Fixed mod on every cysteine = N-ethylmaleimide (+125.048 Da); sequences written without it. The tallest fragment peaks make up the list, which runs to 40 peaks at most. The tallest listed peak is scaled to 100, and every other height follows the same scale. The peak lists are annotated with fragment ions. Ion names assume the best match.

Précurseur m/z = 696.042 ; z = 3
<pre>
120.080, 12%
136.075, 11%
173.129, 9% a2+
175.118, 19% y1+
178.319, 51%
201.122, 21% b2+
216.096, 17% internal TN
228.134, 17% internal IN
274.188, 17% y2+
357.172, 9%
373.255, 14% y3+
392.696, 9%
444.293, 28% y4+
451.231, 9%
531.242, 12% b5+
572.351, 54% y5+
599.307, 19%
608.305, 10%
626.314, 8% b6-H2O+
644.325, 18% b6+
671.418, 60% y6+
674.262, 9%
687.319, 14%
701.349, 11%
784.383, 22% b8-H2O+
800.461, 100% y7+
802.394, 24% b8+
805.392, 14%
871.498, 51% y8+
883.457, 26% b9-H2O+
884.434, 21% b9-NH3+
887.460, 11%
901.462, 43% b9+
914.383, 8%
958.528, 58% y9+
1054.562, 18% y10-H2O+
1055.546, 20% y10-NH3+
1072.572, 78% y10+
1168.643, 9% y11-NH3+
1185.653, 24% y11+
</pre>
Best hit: VTNTDISAVINSAEVQAVVR
Assignment confidence: 99%
Calculated mass: 2085.1066 Da; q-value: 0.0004; Stretches of unproven order: V1-T2, N3-D5, S7-A8

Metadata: The study covers Yarrowia lipolytica and Rhodotorula toruloides. Conditions of this sample: strain: IFO0880; material: cells; method: label-free data-dependent acquisition, Orbitrap Fusion Lumos. enzyme=trypsin. Ion dissociation was performed by HCD.